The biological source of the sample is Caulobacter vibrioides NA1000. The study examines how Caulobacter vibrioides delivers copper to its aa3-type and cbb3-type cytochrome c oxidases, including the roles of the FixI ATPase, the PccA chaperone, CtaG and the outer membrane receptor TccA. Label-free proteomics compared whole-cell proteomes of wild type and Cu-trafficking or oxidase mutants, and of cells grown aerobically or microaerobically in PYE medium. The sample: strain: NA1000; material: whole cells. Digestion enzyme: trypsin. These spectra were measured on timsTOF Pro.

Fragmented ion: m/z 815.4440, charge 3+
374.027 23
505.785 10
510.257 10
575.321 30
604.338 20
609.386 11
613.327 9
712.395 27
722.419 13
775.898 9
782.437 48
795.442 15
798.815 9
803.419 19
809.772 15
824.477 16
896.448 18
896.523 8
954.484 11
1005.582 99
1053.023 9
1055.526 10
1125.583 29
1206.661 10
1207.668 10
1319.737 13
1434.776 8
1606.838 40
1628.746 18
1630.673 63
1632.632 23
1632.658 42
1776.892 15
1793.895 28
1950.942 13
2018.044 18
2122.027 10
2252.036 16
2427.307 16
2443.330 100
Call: RDIEVVAINDLGPVETNAHLLR
Match probability: 90%
Other possibilities: none close
Formula: C106H178N32O34 | Theoretical neutral mass: 2443.3183 Da | Bonds covered: 9 of 21 | Organism: Caulobacter vibrioides | Observed mass: 2443.310 Da | Order not fixed by the main ion series: R1-V5, A7-I8, P13-E15, T16-N17, A18-R22
Ions assigned:
505.785	b9 2+
575.321	y10 2+
609.386	y5
613.327	b5
712.395	b6
809.772	parent-NH3 3+
824.477	y7
896.523	b8
1125.583	b10
1206.661	y11
1207.668	y11 isotope
1319.737	y12
1434.776	y13